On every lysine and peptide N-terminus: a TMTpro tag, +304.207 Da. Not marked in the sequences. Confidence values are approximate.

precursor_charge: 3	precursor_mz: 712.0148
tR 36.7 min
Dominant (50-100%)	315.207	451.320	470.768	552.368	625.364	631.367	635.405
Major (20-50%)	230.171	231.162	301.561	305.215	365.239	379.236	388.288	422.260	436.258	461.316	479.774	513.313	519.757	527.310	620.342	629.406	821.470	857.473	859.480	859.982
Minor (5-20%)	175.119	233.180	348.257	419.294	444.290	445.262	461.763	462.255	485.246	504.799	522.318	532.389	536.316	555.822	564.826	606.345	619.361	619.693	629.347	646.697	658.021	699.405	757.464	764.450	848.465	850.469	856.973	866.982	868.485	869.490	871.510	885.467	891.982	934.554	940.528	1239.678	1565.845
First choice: RVS(+79.97)QNS(+79.97)LGEM(+15.99)TK
ID confidence: good
Precursor error: +1.8 ppm
Explained intensity: 41%
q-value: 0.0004
Peak annotations: 451.320 y1 | 552.368 y2 | 315.207 b3-H3PO4^2+ | 635.405 y3-CH4SO | 821.470 y5-CH4SO | 436.258 b5-H3PO4^2+ | 231.162 b1^2+ | 379.236 b4-H3PO4^2+ | 305.215 tag ion | 519.757 b6-H3PO4^2+ | 461.316 b1 | 629.406 b3-H3PO4 | 485.246 b5^2+ | 871.510 b5-H3PO4 | 764.450 y4-CH4SO | 934.554 y6-CH4SO | 757.464 b4-H3PO4 | 699.405 y3 | 885.467 y5 | 532.389 a2

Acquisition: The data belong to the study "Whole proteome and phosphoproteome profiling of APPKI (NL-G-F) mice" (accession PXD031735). The biological source of the sample is Mus musculus. Experimental condition: material: brain. enzyme=trypsin. Recorded with HCD fragmentation (instrument: Q Exactive HF).